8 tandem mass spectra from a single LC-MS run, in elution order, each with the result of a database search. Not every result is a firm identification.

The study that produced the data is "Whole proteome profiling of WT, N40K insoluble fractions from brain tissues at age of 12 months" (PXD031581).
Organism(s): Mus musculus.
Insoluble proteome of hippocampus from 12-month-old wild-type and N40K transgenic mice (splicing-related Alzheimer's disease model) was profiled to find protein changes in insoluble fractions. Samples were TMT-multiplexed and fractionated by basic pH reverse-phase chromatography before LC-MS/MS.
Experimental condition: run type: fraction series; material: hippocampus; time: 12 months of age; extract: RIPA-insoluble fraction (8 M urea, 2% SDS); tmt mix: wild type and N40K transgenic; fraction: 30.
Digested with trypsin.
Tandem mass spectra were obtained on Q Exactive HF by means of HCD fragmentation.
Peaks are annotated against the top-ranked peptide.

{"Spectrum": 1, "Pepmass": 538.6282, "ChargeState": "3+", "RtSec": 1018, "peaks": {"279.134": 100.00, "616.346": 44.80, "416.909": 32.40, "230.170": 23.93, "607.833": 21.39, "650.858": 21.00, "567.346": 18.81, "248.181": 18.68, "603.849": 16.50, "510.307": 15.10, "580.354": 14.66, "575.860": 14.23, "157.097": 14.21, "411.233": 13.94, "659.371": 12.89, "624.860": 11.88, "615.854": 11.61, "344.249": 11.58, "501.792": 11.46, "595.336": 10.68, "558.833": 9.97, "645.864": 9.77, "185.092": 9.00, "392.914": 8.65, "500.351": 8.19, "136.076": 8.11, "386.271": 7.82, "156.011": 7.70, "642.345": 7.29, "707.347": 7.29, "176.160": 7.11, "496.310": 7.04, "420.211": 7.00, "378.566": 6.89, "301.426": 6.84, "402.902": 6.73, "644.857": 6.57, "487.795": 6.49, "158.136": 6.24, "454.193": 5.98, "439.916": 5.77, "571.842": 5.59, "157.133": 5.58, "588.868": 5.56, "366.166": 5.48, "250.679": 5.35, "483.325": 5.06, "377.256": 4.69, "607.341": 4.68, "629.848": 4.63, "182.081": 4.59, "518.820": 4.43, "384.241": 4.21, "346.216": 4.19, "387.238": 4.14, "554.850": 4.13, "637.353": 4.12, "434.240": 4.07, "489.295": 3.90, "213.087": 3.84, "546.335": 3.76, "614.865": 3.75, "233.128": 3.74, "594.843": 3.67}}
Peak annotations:
182.081: y1 +Y
279.134: y2 +P
366.166: y3 +S
386.271: b1 +(+229.16)-R
518.820: b7^2
567.346: b8^2 +P
624.860: b9^2 +D
510.307: b7-NH3^2
558.833: b8-NH3^2
615.854: b9-H2O^2
616.346: b9-NH3^2
659.371: b10-H2O^2
454.193: int PSGPD
136.076: Y immonium
230.170: whole tag
What it could be: {"(+229.16)-RRPRPSGPDSPY": 0.98}
PTMs: a TMT 6/10/11-plex tag on the N-terminus; Calculated mass: 1612.8637 Da; Explained intensity: 41%; Cleavage: one end was not made by the enzyme; Residues whose order the peaks leave open: R2-G7

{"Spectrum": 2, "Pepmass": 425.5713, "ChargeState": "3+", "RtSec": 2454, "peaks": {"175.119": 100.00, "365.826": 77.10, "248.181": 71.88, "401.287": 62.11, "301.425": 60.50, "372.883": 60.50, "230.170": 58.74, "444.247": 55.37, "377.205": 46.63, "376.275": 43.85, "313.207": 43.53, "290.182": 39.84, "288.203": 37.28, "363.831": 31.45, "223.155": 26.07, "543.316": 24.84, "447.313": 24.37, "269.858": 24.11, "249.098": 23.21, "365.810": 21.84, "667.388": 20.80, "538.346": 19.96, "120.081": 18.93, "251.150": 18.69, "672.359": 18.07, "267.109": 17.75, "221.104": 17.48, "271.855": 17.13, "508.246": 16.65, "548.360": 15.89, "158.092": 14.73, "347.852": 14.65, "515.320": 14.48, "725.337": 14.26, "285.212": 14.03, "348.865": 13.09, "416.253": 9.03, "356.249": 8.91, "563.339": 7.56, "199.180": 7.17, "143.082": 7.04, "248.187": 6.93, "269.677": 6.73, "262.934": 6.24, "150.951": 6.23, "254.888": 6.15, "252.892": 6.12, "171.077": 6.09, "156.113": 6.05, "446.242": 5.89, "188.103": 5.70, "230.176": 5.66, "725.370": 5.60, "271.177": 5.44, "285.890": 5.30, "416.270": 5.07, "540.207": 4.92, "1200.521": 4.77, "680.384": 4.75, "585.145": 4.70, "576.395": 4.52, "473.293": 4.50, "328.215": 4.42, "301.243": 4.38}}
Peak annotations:
175.119: y1 +R
288.203: y2 +L
401.287: y3 +L
538.346: y4 +H
269.677: y4^2
667.388: y5 +E
377.205: b1 +(+229.16)-M(+15.99)
508.246: b2 +M
158.092: y1-NH3
271.177: y2-NH3
444.247: b2-CH4SO
543.316: b3-CH4SO
672.359: b4-CH4SO
230.170: whole tag
What it could be: {"(+229.16)-M(+15.99)MVEHLLR via the M+1 peak": 0.95}
PTMs: a TMT 6/10/11-plex tag on the N-terminus and oxidation on M1; Calculated mass: 1272.6885 Da; Explained intensity: 36%; Residues whose order the peaks leave open: none

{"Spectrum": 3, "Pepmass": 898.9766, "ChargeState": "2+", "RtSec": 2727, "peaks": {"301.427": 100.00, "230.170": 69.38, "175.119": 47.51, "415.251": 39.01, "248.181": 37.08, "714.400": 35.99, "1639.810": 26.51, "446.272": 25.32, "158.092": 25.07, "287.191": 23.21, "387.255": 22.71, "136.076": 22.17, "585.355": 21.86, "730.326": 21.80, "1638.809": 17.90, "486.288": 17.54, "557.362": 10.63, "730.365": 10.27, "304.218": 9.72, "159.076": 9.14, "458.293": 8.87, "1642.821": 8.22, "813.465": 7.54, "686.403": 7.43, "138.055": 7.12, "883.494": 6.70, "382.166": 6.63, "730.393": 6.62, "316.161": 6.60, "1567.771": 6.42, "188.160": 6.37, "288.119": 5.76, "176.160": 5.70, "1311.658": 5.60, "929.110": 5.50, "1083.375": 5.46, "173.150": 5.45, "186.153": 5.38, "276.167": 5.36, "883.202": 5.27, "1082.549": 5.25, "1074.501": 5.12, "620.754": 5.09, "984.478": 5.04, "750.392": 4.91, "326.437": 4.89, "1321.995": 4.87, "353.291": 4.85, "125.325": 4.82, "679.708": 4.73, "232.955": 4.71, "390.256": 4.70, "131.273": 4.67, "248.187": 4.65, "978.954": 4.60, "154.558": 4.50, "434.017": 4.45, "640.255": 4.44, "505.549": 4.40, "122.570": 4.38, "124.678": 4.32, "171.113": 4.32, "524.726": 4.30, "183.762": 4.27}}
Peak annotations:
175.119: y1 +R
276.167: y2 +T
446.272: y4 +LG
1082.549: y10
287.191: b1 +(+229.16)-G
415.251: b2 +Q
486.288: b3 +A
585.355: b4 +V
714.400: b5 +E
813.465: b6 +V
158.092: y1-NH3
316.161: y3-NH3
387.255: a2
458.293: a3
557.362: a4
686.403: a5
288.119: int TGE
136.076: Y immonium
230.170: whole tag
What it could be: {"(+229.16)-GQAVEVSYTGELGTR via the M+1 peak": 0.99}
PTMs: a TMT 6/10/11-plex tag on the N-terminus; Calculated mass: 1794.9315 Da; Explained intensity: 49%; Residues whose order the peaks leave open: S7-E11, L12-G13

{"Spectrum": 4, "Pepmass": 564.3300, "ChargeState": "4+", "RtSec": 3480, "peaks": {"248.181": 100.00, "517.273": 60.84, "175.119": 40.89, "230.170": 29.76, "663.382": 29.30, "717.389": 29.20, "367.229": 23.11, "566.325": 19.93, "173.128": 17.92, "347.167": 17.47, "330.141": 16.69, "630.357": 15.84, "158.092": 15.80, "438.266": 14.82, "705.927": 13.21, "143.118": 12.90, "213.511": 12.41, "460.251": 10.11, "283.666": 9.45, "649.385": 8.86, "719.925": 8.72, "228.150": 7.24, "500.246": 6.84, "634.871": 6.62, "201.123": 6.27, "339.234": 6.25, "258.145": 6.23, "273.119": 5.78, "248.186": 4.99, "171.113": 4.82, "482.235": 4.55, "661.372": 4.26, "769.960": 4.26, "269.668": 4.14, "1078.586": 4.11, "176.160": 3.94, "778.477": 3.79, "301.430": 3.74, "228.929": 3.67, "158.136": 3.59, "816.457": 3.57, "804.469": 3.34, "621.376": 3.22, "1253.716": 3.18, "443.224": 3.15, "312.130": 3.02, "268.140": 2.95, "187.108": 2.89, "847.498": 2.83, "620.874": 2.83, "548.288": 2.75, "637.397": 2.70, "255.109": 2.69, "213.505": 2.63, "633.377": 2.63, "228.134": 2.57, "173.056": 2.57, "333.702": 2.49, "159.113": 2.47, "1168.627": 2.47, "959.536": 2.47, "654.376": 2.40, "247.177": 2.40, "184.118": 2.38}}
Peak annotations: -
What it could be: no peptide assigned

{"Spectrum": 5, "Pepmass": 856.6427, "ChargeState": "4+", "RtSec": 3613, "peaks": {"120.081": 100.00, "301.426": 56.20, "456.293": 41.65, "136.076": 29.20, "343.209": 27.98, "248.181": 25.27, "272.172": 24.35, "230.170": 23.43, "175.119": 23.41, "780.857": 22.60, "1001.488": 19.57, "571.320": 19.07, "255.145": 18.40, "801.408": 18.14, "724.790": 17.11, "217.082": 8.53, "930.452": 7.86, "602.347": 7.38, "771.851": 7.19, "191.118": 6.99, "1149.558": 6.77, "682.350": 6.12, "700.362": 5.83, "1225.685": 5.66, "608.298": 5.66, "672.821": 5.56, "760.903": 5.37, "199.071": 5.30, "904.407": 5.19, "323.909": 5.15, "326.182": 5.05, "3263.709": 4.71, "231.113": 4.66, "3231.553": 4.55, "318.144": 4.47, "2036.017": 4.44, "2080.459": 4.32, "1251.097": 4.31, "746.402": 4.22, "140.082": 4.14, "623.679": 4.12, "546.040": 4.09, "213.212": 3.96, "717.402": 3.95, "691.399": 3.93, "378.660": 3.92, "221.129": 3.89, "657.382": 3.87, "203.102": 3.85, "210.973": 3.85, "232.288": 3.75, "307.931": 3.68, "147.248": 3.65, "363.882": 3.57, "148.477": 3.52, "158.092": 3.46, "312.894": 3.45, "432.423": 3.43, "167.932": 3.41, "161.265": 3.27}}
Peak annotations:
175.119: y1 +R
272.172: y2 +P
343.209: y3 +A
456.293: y4 +I
571.320: y5 +D
700.362: y6 +E
801.408: y7 +T
930.452: y8 +E
1001.488: y9 +A
602.347: b3 +(+229.16)-RTD
608.298: b9^2
672.821: b10^2 +E
780.857: b12^2 +SE
158.092: y1-NH3
255.145: y2-NH3
326.182: y3-NH3
682.350: y6-H2O
771.851: b12-H2O^2
904.407: b14-NH3^2
199.071: int TD-H2O
217.082: int TD
120.081: F immonium
136.076: Y immonium
230.170: whole tag
What it could be: {"(+229.16)-RTDSTHSSNESEYTFSSEFAETEDIAPR via the M+1 peak": 0.90}
PTMs: a TMT 6/10/11-plex tag on the N-terminus; Calculated mass: 3421.5385 Da; Explained intensity: 65%; Residues whose order the peaks leave open: R1-D3, S4-N9, S11-E12, Y13-F19

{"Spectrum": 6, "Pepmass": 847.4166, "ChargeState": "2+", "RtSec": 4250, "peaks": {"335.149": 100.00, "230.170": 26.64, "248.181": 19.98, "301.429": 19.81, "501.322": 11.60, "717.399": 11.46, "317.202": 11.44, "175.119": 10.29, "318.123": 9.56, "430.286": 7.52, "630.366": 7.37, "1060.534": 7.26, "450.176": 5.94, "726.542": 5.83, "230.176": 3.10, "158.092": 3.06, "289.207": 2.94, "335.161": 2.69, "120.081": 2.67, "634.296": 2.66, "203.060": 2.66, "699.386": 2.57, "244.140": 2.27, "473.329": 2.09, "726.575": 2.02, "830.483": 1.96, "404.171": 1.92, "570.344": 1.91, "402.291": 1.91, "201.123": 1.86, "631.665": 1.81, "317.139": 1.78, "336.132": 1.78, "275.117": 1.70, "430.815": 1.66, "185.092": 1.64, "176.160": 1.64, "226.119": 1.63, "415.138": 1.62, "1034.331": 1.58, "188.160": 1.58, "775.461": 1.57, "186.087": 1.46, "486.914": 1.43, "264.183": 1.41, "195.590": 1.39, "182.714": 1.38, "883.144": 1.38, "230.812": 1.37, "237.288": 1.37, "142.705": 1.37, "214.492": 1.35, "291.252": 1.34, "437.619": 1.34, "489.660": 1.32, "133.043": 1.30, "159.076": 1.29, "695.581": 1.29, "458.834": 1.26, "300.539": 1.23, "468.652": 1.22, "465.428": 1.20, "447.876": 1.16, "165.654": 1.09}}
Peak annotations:
175.119: y1 +R
335.149: y2 +C(+57.02)
450.176: y3 +N(+0.98)
634.296: y5 +AL
317.202: b1 +(+229.16)-S
430.286: b2 +L
501.322: b3 +A
630.366: b4 +E
717.399: b5 +S
830.483: b6 +I
1060.534: b8 +DD
158.092: y1-NH3
317.139: y2-H2O
318.123: y2-NH3
699.386: b5-H2O
289.207: a1
402.291: a2
473.329: a3
201.123: int SI
133.043: C(cam) immonium
230.170: whole tag
What it could be: {"(+229.16)-SLAESIDDALN(+0.98)C(+57.02)R": 0.90}
PTMs: a TMT 6/10/11-plex tag on the N-terminus, deamidation on N11 and carbamidomethylation on C12; Calculated mass: 1692.8192 Da; Explained intensity: 68%; Residues whose order the peaks leave open: A9-L10

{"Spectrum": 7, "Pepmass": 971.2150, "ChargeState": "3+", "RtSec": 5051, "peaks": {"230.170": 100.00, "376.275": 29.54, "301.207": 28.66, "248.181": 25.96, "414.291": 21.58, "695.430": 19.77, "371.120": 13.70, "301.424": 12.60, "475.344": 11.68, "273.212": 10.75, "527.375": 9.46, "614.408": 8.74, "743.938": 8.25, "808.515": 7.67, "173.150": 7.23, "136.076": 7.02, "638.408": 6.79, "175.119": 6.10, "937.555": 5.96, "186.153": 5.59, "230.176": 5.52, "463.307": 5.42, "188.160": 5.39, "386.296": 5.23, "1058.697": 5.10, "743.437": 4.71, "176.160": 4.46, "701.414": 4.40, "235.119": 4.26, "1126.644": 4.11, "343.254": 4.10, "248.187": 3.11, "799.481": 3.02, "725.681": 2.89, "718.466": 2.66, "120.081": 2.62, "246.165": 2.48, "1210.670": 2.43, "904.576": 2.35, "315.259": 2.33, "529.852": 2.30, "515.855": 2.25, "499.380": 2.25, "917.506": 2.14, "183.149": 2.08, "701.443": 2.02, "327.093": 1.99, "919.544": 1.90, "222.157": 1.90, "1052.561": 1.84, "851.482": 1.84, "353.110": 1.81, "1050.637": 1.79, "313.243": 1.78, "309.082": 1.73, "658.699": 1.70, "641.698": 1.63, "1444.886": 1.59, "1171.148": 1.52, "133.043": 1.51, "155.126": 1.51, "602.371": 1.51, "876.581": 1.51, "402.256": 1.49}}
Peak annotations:
376.275: y1 +K(+229.16)
475.344: y2 +V
638.408: y3 +Y
695.430: y4 +G
808.515: y5 +I
937.555: y6 +E
1050.637: y7 +I
1210.670: y8 +C(+57.02)
301.207: b1 +(+229.16)-A
414.291: b2 +L
527.375: b3 +L
614.408: b4 +S
701.443: b5 +S
1058.697: b6 +K(+229.16)
529.852: b6^2
743.437: b10^2
919.544: y6-H2O
273.212: a1
386.296: a2
499.380: a3
133.043: C(cam) immonium
136.076: Y immonium
230.170: whole tag
743.938: b10^2 13C
What it could be: {"(+229.16)-ALLSSK(+229.16)PTNDNTC(+57.02)IEIGYVK(+229.16) via the M+1 peak": 0.85, "(+229.16)-ALLSSK(+229.16)PTNDN(+0.98)TC(+57.02)IEIGYVK(+229.16)": 0.10}
Deamidation and a 13C precursor both add about 1 Da.
PTMs: a TMT 6/10/11-plex tag on the N-terminus, a TMT 6/10/11-plex tag on K6, carbamidomethylation on C13 and a TMT 6/10/11-plex tag on K20; Calculated mass: 2909.6141 Da; Explained intensity: 65%; Residues whose order the peaks leave open: P7-D10, N11-T12

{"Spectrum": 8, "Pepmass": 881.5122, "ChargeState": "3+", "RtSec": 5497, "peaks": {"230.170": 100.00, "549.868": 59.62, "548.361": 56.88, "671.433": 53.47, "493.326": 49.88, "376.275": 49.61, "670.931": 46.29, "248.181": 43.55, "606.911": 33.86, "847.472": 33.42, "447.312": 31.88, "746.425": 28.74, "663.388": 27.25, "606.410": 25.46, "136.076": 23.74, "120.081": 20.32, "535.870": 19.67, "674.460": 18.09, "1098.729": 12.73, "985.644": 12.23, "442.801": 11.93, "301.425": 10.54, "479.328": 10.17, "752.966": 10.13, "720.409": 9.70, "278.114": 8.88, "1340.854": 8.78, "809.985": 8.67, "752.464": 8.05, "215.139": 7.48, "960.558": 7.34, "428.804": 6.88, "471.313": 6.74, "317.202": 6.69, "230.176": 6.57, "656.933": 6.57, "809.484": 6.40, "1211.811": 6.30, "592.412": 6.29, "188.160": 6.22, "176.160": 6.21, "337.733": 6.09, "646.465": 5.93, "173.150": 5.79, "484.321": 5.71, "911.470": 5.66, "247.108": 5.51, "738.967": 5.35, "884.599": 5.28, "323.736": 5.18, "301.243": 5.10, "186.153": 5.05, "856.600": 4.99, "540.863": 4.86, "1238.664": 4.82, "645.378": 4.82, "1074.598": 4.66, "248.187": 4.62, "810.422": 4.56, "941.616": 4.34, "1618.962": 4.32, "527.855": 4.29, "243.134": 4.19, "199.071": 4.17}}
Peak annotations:
376.275: y1 +K(+229.16)
447.312: y2 +A
548.361: y3 +T
663.388: y4 +D
810.422: y5 +M(+15.99)
911.470: y6 +T
317.202: b1 +(+229.16)-S
674.460: b2 +K(+229.16)
337.733: b2^2
884.599: b4 +PL
442.801: b4^2
985.644: b5 +T
493.326: b5^2
1098.729: b6 +L
549.868: b6^2
1211.811: b7 +L
606.410: b7^2
1340.854: b8 +E
670.931: b8^2
752.464: b9^2 +Y
809.484: b10^2 +N
645.378: y4-H2O
746.425: y5-CH4SO
847.472: y6-CH4SO
960.558: y7-CH4SO
1074.598: y8-CH4SO
484.321: b5-H2O^2
540.863: b6-H2O^2
646.465: a2
856.600: a4
215.139: int LT
243.134: int LE
278.114: int YN
136.076: Y immonium
230.170: whole tag
606.911: b7^2 13C
671.433: b8^2 13C
752.966: b9^2 13C
809.985: b10^2 13C
What it could be: {"(+229.16)-SK(+229.16)PLTLLEYNLTM(+15.99)DTAK(+229.16) via the M+1 peak": 0.98}
PTMs: a TMT 6/10/11-plex tag on the N-terminus, a TMT 6/10/11-plex tag on K2, oxidation on M13 and a TMT 6/10/11-plex tag on K17; Calculated mass: 2640.5017 Da; Explained intensity: 79%; Residues whose order the peaks leave open: P3-L4